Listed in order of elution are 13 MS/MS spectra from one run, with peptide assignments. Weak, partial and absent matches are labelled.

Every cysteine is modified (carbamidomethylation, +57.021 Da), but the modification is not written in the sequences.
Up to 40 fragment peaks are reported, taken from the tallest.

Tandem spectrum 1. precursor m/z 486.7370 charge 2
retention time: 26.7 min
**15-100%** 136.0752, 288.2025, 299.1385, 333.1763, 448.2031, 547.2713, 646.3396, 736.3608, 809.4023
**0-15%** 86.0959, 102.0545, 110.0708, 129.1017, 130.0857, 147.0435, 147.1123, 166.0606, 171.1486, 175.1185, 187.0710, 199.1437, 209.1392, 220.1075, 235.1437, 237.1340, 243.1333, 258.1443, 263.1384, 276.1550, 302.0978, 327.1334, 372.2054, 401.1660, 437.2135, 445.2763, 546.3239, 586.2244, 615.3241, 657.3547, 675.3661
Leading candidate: YYVVDGEK, probability 99%
Precursor neutral mass: 971.459 Da
Peak labels: 136.0752 = imm. Y, 299.1385 = a_2, 646.3396 = y_6, 547.2713 = y_5, 333.1763 = y_3, 809.4023 = y_7, 448.2031 = y_4, 327.1334 = b_2, 147.1123 = y_1, 129.1017 = y_1-18, 401.1660 = VDGE internal, 235.1437 = YV-28 internal, 258.1443 = y_2-18, 302.0978 = DGE internal, 199.1437 = VV internal, 130.0857 = y_1-17, 263.1384 = YV internal, 171.1486 = VV-28 internal, 102.0545 = imm. E, 276.1550 = y_2, 187.0710 = GE internal

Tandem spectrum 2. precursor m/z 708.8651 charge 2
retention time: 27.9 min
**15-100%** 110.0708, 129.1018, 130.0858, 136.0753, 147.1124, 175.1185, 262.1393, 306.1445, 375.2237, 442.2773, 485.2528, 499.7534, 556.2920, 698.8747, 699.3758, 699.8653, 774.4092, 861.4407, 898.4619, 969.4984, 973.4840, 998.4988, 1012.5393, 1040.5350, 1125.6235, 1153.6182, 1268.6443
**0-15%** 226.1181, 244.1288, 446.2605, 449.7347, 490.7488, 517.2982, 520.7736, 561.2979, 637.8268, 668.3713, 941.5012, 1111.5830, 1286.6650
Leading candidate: AAYIHSNVASLDR, probability 99%
Precursor neutral mass: 1415.716 Da
Peak labels: 861.4407 = y_8, 998.4988 = y_9, 499.7534 = y_9^2, 136.0753 = imm. Y, 306.1445 = b_3, 485.2528 = AYIH internal, 774.4092 = y_7, 556.2920 = b_5, 699.8653 = prec-18^2, 110.0708 = imm. H, 175.1185 = y_1, 561.2979 = y_5, 490.7488 = y_9-18^2, 1111.5830 = y_10, 637.8268 = y_11^2

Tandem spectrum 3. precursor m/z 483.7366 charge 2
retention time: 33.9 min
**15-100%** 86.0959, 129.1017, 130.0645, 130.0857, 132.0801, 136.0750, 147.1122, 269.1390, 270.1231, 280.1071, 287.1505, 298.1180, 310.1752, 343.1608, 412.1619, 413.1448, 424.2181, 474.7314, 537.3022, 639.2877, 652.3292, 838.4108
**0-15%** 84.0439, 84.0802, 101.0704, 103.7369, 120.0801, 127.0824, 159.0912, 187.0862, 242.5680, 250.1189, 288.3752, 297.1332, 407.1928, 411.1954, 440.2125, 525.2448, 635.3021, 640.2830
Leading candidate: QWDLNYK, probability 99%
Precursor neutral mass: 965.459 Da
Peak labels: 652.3292 = y_5, 474.7314 = prec-18^2, 310.1752 = y_2, 129.1017 = y_1-18, 424.2181 = y_3, 639.2877 = b_5-18, 136.0750 = imm. Y, 147.1122 = y_1, 537.3022 = y_4, 130.0857 = y_1-17, 86.0959 = imm. L/I, 413.1448 = b_3-17, 298.1180 = b_2-17, 412.1619 = b_3-18, 343.1608 = DLN internal, 838.4108 = y_6, 287.1505 = a_2, 84.0802 = imm. K-17, 525.2448 = b_4-18, 407.1928 = y_3-17, 411.1954 = y_6-17^2, 297.1332 = b_2-18, 159.0912 = imm. W, 635.3021 = y_5-17, 84.0439 = imm. Q-17, 101.0704 = a_1

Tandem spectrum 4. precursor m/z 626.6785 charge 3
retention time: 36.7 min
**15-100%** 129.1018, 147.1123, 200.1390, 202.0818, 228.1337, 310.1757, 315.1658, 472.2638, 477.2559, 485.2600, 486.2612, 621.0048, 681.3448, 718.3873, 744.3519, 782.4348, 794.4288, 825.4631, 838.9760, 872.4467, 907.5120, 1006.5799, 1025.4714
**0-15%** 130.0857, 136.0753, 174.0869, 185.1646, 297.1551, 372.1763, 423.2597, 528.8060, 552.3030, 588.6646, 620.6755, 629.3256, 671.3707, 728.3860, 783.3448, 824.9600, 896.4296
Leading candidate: NSLKGEDKVLLEEIYK, probability 99%
Precursor neutral mass: 1877.014 Da
Peak labels: 907.5120 = y_7, 794.4288 = y_6, 129.1018 = y_1-18, 681.3448 = y_5, 310.1757 = y_2, 782.4348 = y_13^2, 872.4467 = b_8, 486.2612 = b_9^2, 1006.5799 = y_8, 315.1658 = b_3, 718.3873 = y_12^2, 202.0818 = b_2, 477.2559 = b_9-18^2, 147.1123 = y_1, 744.3519 = b_7, 621.0048 = prec-17^3, 485.2600 = LLEE internal, 838.9760 = y_14^2, 552.3030 = y_4, 174.0869 = a_2, 136.0753 = imm. Y, 372.1763 = LEE internal, 620.6755 = prec-18^3, 629.3256 = b_6, 297.1551 = b_3-18, 130.0857 = y_1-17, 728.3860 = b_13^2, 423.2597 = y_3, 588.6646 = y_15^3

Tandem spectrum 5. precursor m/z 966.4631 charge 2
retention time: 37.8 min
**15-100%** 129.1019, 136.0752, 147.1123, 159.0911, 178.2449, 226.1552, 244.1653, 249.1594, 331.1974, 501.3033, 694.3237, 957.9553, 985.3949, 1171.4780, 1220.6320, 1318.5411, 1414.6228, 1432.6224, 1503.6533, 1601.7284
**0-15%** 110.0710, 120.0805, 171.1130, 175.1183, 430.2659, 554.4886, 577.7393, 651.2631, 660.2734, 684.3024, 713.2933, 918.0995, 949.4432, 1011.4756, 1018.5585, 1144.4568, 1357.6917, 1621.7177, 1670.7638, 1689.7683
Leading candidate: TGTSNNHSDAWFIAVSPK, probability 99%
Precursor neutral mass: 1930.912 Da
Peak labels: 244.1653 = y_2, 331.1974 = y_3, 1171.4780 = b_11, 1318.5411 = b_12, 1220.6320 = y_11, 147.1123 = y_1, 129.1019 = y_1-18, 501.3033 = y_5, 226.1552 = y_2-18, 985.3949 = b_10, 159.0911 = imm. W, 957.9553 = prec-17^2, 1601.7284 = b_15, 1357.6917 = y_12, 120.0805 = imm. F, 430.2659 = y_4, 1670.7638 = b_16-18, 651.2631 = b_12-17^2, 110.0710 = imm. H, 171.1130 = AV internal

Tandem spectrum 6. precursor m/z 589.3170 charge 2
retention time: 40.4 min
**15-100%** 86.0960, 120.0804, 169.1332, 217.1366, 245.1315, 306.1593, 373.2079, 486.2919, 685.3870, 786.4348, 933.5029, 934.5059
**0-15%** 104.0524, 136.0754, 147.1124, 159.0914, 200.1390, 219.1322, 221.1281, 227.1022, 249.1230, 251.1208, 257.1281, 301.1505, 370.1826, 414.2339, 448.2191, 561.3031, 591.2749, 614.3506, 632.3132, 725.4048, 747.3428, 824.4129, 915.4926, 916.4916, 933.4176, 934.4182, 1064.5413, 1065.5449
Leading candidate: LMFTAQLPEK, probability 99%
Precursor neutral mass: 1176.619 Da
Peak labels: 217.1366 = a_2, 373.2079 = y_3, 934.5059 = y_8 iso1, 933.5029 = y_8, 245.1315 = b_2, 786.4348 = y_7, 685.3870 = y_6, 120.0804 = imm. F, 86.0960 = imm. L/I, 486.2919 = y_4, 221.1281 = FT-28 internal, 249.1230 = FT internal, 147.1124 = y_1, 227.1022 = PE internal, 614.3506 = y_5, 301.1505 = TAQ internal, 448.2191 = FTAQ internal, 1064.5413 = y_9, 104.0524 = imm. M, 414.2339 = TAQL internal, 915.4926 = y_8-18

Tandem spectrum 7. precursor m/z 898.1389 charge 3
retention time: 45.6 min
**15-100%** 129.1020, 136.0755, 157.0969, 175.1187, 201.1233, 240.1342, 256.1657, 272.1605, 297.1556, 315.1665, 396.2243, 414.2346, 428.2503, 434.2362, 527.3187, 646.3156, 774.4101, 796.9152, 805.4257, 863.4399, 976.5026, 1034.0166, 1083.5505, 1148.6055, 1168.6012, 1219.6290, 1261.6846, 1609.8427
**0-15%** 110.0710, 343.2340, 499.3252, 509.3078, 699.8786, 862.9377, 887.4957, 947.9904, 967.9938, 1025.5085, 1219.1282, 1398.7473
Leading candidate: GVVTGIVDGGIDPNHINFLKPDGTTR, probability 99%
Precursor neutral mass: 2691.395 Da
Peak labels: 805.4257 = y_14^2, 646.3156 = y_6, 434.2362 = y_4, 976.5026 = y_18^2, 1034.0166 = y_19^2, 1148.6055 = y_10, 129.1020 = a_2, 1219.6290 = y_23^2 iso1, 774.4101 = y_7, 1261.6846 = y_11, 796.9152 = y_14-17^2, 1609.8427 = y_14, 201.1233 = VT internal, 256.1657 = b_3, 157.0969 = b_2, 863.4399 = y_15^2 iso1, 272.1605 = TGI internal, 414.2346 = b_5, 1168.6012 = y_22^2, 527.3187 = b_6, 396.2243 = b_5-18, 175.1187 = y_1, 862.9377 = y_15^2, 887.4957 = y_8, 509.3078 = b_6-18, 1025.5085 = y_19-17^2, 1219.1282 = y_23^2, 110.0710 = imm. H, 967.9938 = y_18-17^2, 1398.7473 = y_12, 947.9904 = y_17^2, 699.8786 = y_12^2, 499.3252 = a_6

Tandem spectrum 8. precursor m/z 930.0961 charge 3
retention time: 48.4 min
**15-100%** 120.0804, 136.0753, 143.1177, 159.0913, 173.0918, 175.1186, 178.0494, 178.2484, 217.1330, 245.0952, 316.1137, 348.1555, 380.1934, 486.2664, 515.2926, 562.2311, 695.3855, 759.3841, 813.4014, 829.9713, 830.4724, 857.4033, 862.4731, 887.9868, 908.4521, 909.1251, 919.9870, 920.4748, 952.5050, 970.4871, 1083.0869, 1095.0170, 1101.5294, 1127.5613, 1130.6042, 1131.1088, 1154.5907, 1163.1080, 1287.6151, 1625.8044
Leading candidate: QGTAPM(+15.99)PYWDPLQWMIEQCHKR, probability 90%
Precursor neutral mass: 2787.266 Da
Peak labels: 1287.6151 = y_9, 1101.5294 = y_8, 1625.8044 = y_12, 175.1186 = y_1, 970.4871 = y_7, 159.0913 = imm. W, 136.0753 = imm. Y, 813.4014 = y_12^2, 857.4033 = y_6

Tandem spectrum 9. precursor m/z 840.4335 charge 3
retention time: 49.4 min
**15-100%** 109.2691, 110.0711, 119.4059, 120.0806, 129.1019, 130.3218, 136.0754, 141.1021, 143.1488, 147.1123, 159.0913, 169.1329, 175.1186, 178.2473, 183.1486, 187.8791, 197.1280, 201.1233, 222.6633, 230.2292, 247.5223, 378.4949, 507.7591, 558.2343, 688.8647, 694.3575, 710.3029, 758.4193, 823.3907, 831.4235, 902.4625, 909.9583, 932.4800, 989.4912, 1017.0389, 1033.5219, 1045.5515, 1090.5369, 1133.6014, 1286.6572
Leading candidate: ENLSEHLPIVTPVTSADDILEAR, probability 90%
Precursor neutral mass: 2518.279 Da
Peak labels: 1090.5369 = y_10, 989.4912 = y_9, 1033.5219 = b_9, 831.4235 = y_7, 1286.6572 = y_12, 110.0711 = imm. H, 823.3907 = b_7, 710.3029 = b_6, 175.1186 = y_1, 694.3575 = y_13^2, 902.4625 = y_8

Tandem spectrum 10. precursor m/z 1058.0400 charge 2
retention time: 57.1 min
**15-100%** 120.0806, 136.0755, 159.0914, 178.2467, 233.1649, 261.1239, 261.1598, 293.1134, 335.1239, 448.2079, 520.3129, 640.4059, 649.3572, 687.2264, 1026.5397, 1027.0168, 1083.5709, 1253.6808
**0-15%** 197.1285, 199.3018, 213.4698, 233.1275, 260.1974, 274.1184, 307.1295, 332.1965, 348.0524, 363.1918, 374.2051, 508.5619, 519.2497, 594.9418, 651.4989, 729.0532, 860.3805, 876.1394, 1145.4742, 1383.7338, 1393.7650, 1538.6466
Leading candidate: FLASWQEGLGTYLEPYIK, probability 90%
Precursor neutral mass: 2114.065 Da
Peak labels: 520.3129 = y_4, 261.1598 = b_2, 233.1649 = a_2, 1083.5709 = y_9, 261.1239 = PY internal, 1253.6808 = y_11, 120.0806 = imm. F, 1026.5397 = y_8, 159.0914 = imm. W, 649.3572 = y_5, 136.0755 = imm. Y, 332.1965 = b_3, 260.1974 = y_2, 274.1184 = SW internal, 374.2051 = PYI internal, 233.1275 = PY-28 internal

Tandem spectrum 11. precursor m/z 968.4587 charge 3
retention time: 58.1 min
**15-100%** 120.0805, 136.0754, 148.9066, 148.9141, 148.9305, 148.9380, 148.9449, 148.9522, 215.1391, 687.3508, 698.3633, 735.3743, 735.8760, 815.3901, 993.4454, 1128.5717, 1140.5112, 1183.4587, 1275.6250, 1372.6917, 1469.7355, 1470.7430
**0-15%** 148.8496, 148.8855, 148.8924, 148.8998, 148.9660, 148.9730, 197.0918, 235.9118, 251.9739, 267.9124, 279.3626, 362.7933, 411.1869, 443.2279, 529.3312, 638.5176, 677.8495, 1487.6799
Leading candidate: SVYGDKEVDFYMPPFTTLDGFTAFR, probability 90%
Precursor neutral mass: 2902.354 Da
Peak labels: 735.8760 = y_13^2 iso1, 735.3743 = y_13^2, 698.3633 = y_6, 1470.7430 = y_13 iso1, 1469.7355 = y_13, 136.0754 = imm. Y, 1128.5717 = y_10, 1372.6917 = y_12, 120.0805 = imm. F, 1275.6250 = y_11, 993.4454 = b_9, 1140.5112 = b_10, 443.2279 = PPFT internal, 677.8495 = y_12-18^2

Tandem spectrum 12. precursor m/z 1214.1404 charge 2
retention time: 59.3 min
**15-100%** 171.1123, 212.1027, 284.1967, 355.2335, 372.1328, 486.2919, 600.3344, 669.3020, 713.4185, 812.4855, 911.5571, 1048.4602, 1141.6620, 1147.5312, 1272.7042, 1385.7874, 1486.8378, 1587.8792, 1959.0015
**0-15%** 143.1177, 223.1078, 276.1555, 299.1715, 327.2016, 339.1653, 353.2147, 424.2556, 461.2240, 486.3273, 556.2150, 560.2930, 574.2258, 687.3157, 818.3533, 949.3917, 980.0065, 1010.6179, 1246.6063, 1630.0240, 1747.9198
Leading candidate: GIIANPNCTTIMMVVVLNPIEK, probability 99%
Precursor neutral mass: 2426.266 Da
Peak labels: 486.2919 = y_4, 1272.7042 = y_11, 284.1967 = b_3, 600.3344 = y_5, 812.4855 = y_7, 911.5571 = y_8, 713.4185 = y_6, 1141.6620 = y_10, 1385.7874 = y_12, 1959.0015 = y_17, 1486.8378 = y_13, 355.2335 = b_4, 372.1328 = PNC internal, 1587.8792 = y_14, 212.1027 = NP internal, 171.1123 = b_2, 1747.9198 = y_15, 299.1715 = IAN internal, 980.0065 = y_17^2, 687.3157 = PNCTTI internal, 276.1555 = y_2, 1010.6179 = y_9, 574.2258 = PNCTT internal, 461.2240 = MMVV internal, 424.2556 = VLNP internal, 327.2016 = VLN internal, 143.1177 = a_2

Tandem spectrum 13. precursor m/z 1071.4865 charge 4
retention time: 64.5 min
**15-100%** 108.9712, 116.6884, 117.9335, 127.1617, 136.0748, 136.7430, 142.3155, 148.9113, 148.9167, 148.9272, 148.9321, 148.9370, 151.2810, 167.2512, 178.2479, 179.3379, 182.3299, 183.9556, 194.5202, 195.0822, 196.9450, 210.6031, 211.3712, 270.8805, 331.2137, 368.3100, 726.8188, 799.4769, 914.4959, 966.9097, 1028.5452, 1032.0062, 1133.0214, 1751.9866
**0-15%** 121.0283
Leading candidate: GEHM(+15.99)NHQFYDNEQDKIHQHFFMYYVNDGAANVLVR, probability 30%; or GEHMNHQFYDNEQDKIHQHFFM(+15.99)YYVNDGAANVLVR, probability 30%
Precursor neutral mass: 4281.917 Da
Peak labels (first sequence): 1028.5452 = y_10, 799.4769 = y_8, 914.4959 = y_9, 136.0748 = imm. Y

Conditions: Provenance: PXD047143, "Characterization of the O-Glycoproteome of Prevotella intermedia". Sample origin: Prevotella intermedia ATCC 25611 = DSM 20706. Protease used: trypsin. Note that the instrument was Orbitrap Fusion Lumos.